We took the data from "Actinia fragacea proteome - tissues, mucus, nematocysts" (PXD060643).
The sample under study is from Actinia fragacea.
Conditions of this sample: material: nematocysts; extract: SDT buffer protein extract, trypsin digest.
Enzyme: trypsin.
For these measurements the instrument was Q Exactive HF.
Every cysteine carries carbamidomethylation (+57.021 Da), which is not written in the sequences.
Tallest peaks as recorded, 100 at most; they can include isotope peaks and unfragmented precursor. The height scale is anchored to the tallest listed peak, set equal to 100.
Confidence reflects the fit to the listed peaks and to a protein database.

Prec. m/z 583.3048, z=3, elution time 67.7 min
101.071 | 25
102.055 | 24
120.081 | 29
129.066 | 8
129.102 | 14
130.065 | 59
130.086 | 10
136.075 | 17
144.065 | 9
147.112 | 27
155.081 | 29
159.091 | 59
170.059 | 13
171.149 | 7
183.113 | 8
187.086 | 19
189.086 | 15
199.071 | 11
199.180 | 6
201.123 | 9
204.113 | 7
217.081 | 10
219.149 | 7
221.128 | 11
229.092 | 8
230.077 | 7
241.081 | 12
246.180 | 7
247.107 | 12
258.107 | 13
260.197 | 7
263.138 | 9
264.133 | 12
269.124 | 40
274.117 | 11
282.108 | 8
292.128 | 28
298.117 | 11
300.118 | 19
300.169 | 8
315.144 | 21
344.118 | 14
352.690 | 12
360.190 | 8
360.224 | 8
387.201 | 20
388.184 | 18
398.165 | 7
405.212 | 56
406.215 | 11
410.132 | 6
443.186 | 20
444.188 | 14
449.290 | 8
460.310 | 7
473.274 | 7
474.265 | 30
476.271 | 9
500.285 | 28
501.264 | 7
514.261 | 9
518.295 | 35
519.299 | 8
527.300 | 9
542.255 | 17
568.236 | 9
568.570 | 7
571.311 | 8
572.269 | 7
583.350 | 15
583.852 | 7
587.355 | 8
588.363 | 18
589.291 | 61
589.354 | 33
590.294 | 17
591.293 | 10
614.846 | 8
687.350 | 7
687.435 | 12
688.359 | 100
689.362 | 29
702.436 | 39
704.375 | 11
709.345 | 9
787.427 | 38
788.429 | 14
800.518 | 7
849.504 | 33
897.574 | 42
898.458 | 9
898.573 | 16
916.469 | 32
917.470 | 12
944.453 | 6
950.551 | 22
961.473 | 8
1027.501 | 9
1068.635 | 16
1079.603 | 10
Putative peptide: QYIIWQEVVDNNVK, probability 99%
Chemical formula: C80H122N20O24
Theoretical neutral mass: 1746.8941 Da
Mass error: -0.9 ppm
Share of listed intensity explained: 54%
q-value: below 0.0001
Protein: Beta-hexosaminidase (LOC116287940, A0A6P8HD84)
Residues: 388-401
Stretches of unproven order: Q1-Y2
Peak labels: [(101.071, "a1"), (102.055, "immonium E"), (129.102, "y1-H2O"), (130.086, "y1-NH3"), (136.075, "immonium Y"), (147.112, "y1"), (159.091, "immonium W"), (229.092, "NN internal"), (230.077, "DN internal"), (246.180, "y2"), (258.107, "QE internal"), (264.133, "a2"), (274.117, "b2-H2O"), (292.128, "b2"), (300.169, "IW internal"), (315.144, "WQ internal"), (344.118, "DNN internal"), (360.224, "y3"), (387.201, "b3-H2O"), (388.184, "b3-NH3"), (405.212, "b3"), (406.215, "b3 13C"), (443.186, "VDNN internal"), (444.188, "WQE internal"), (474.265, "y4"), (500.285, "b4-H2O"), (501.264, "b4-NH3"), (518.295, "b4"), (519.299, "b4 13C"), (572.269, "y5-NH3"), (589.291, "y5"), (590.294, "y5 13C"), (591.293, "y5 13C2"), (687.350, "b5-NH3"), (688.359, "y6"), (689.362, "y6 13C"), (704.375, "b5"), (787.427, "y7"), (788.429, "y7 13C"), (898.458, "y8-H2O"), (916.469, "y8"), (917.470, "y8 13C"), (944.453, "b7-NH3"), (961.473, "b7"), (1027.501, "y9-NH3")]
Likely interfering peptide: DTTFILDTLK (2+), giving b2 217.081, y2 260.197, y4 476.271, y5 589.354, y6 702.436, y7 849.504, y8 950.551